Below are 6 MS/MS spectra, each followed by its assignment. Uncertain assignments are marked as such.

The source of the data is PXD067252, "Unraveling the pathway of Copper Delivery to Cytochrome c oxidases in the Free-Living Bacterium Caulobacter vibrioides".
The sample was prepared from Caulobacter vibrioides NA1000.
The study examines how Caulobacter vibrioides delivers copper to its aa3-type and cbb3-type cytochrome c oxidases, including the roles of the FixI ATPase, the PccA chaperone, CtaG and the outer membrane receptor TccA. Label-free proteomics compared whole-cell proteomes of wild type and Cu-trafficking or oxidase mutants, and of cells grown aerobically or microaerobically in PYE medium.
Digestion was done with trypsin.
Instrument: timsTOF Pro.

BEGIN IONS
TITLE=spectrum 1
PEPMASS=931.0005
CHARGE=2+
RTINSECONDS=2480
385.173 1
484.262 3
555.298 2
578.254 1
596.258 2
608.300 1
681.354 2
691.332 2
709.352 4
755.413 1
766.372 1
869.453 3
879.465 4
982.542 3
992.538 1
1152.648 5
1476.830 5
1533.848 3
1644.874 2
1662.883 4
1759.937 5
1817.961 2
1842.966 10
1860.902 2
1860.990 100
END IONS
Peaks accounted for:
385.173 b4+
484.262 y4+
555.298 y5+
578.254 b6-H2O+
596.258 b6+
608.300 int(PEGPNI)
681.354 a7+
691.332 b7-H2O+
709.352 b7+
755.413 y7+
766.372 b8+
869.453 y8+
879.465 b9+
982.542 y9+
992.538 b10+
1152.648 y11+
1476.830 y14+
1533.848 y15+
1644.874 y16-H2O+
1662.883 y16+
1759.937 y17+
1860.990 precursor+
Top candidate: TPEGPNIGLINSLATHAR
P(correct): 0.99
Lower-ranked matches: none
Modifications: none | Mass error: +0.6 ppm | Intensity explained: 92% | Bonds covered: 12 of 17 | Organism: Caulobacter vibrioides

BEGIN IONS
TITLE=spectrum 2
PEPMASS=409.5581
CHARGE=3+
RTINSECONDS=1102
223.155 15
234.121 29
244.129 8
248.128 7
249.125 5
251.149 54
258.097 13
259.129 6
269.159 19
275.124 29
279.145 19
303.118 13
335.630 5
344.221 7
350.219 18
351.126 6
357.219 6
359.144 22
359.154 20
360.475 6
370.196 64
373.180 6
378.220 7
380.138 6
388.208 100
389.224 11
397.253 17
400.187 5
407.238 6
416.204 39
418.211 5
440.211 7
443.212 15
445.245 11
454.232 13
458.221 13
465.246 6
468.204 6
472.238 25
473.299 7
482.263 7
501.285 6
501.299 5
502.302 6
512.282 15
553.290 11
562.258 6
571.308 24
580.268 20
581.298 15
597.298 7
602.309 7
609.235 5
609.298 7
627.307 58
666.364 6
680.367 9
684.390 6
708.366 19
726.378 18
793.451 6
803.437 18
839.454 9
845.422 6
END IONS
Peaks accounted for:
223.155 a2+
244.129 int(DK)
248.128 y4-NH3++
251.149 b2+
269.159 y2+
275.124 int(HH)
350.219 int(HLV)
359.154 int(DDK)
370.196 b3-H2O+
388.208 b3+
397.253 y3+
443.212 int(LVDD)
458.221 int(VDDK)
465.246 int(HLVD)
472.238 int(DDKI)
473.299 a4+
501.299 b4+
512.282 y4+
609.298 y5-H2O+
627.307 y5+
708.366 y6-H2O+
726.378 y6+
839.454 y7+
Top candidate: LHHLVDDKIH
P(correct): 0.99
Lower-ranked matches: none
Modifications: none | Mass error: -3.5 ppm | Intensity explained: 56% | Bonds covered: 7 of 9 | Organism: Caulobacter vibrioides

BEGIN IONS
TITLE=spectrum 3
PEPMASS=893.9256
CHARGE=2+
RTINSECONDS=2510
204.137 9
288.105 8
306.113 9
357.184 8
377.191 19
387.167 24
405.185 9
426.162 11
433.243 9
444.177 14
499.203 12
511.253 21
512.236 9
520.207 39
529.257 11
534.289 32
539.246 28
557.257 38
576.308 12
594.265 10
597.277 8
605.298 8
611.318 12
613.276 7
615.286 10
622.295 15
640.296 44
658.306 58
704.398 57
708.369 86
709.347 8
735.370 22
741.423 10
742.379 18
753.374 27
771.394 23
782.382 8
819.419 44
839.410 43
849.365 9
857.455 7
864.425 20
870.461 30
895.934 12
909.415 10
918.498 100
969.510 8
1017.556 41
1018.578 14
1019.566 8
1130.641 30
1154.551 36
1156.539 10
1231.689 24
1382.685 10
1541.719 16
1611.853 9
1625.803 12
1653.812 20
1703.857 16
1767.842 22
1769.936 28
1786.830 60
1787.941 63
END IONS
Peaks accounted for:
288.105 b3-H2O+
306.113 b3+
387.167 b4-H2O+
405.185 b4+
511.253 y9-H2O++
520.207 b5+
611.318 y5+
615.286 b6-H2O+
708.369 y6+
839.410 y7+
849.365 b8+
1154.551 y10+
1382.685 y12+
1541.719 b14+
1786.830 precursor+
Top candidate: MSSVDIDTVMPHDLIN
P(correct): 0.99
Lower-ranked matches: none
Modifications: none | Mass error: +5.0 ppm | Intensity explained: 27% | Bonds covered: 9 of 15 | Organism: Caulobacter vibrioides

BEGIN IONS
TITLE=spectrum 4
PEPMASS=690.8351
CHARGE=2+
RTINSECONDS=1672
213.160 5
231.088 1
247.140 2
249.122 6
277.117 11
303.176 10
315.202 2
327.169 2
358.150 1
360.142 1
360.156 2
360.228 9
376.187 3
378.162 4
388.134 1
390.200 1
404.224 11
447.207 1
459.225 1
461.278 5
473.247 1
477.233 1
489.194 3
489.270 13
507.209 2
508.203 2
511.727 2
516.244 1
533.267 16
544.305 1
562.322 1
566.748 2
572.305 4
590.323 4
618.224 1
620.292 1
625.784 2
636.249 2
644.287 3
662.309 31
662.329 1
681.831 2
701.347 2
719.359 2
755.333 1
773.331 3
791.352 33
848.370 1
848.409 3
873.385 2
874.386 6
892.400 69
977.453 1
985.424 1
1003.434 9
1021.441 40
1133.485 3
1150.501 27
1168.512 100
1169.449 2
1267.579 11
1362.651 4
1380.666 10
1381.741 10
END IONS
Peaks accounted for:
213.160 b2+
249.122 int(FE-CO)
277.117 int(FE)
303.176 y3+
360.142 int(ETE)
360.156 int(FET-H2O)
360.228 b3+
376.187 int(VFE)
378.162 int(FET)
388.134 int(EEE)
404.224 y4+
461.278 a4+
477.233 int(VFET)
489.270 b4+
507.209 int(FETE)
516.244 y5-NH3+
533.267 y5+
562.322 a5+
572.305 b5-H2O+
590.323 b5+
625.784 y11-NH3++
662.309 y6+
681.831 precursor-H2O++
701.347 b6-H2O+
719.359 b6+
791.352 y7+
848.409 b7+
874.386 y8-H2O+
892.400 y8+
977.453 b8+
1003.434 y9-H2O+
1021.441 y9+
1150.501 y10-H2O+
1168.512 y10+
1267.579 y11+
1380.666 precursor+
Top candidate: IVFETEEETGAR
P(correct): 0.99
Lower-ranked matches: none
Modifications: none | Mass error: -0.9 ppm | Intensity explained: 88% | Bonds covered: 9 of 11 | Organism: Caulobacter vibrioides

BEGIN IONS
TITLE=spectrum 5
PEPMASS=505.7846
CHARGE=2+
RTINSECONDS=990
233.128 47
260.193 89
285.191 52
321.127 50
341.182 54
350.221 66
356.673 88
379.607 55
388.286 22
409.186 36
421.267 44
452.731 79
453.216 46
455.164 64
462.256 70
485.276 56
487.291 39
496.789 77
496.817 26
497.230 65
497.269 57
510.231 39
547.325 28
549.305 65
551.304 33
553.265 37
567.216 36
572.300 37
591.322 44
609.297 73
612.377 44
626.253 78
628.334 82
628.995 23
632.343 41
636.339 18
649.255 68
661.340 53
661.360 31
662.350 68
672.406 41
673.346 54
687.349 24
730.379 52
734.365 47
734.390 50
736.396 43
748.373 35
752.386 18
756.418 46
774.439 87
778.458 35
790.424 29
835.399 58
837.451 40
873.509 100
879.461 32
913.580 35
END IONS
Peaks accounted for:
260.193 y2+
350.221 b3+
462.256 y4+
496.789 precursor-H2O++
497.269 precursor-NH3++
549.305 b5+
572.300 y5-H2O+
636.339 b6+
661.360 y6+
756.418 y7-H2O+
774.439 y7+
873.509 y8+
Top candidate: HVIAQSN[+0.9840]IK
P(correct): 0.80
Lower-ranked matches: HVIAQ[+0.9840]SNIK [0.05]; something else [0.15]
Organism: Caulobacter vibrioides

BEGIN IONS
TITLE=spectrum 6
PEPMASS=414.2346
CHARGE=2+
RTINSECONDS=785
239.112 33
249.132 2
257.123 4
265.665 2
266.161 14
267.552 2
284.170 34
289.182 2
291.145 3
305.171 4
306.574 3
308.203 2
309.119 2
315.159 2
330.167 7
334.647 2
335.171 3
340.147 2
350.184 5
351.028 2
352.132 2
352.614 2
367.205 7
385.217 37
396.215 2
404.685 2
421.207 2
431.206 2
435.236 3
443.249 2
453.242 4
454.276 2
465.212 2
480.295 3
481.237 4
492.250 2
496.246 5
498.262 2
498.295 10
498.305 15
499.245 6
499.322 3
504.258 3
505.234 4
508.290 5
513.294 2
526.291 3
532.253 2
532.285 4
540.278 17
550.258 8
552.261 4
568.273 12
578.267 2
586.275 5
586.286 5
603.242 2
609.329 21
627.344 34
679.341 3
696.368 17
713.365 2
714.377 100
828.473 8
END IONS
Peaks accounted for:
239.112 int(TH)
266.161 y2-H2O+
284.170 y2+
305.171 y5-H2O++
330.167 b3+
367.205 y3-H2O+
385.217 y3+
443.249 b4+
480.295 y4-H2O+
481.237 int(EITH)
498.305 y4+
526.291 b5-H2O+
609.329 y5-H2O+
627.344 y5+
696.368 y6-H2O+
714.377 y6+
Top candidate: LSEITHK
P(correct): 0.98
Lower-ranked matches: none
Modifications: none | Mass error: -0.3 ppm | Intensity explained: 65% | Bonds covered: 5 of 6 | Organism: Caulobacter vibrioides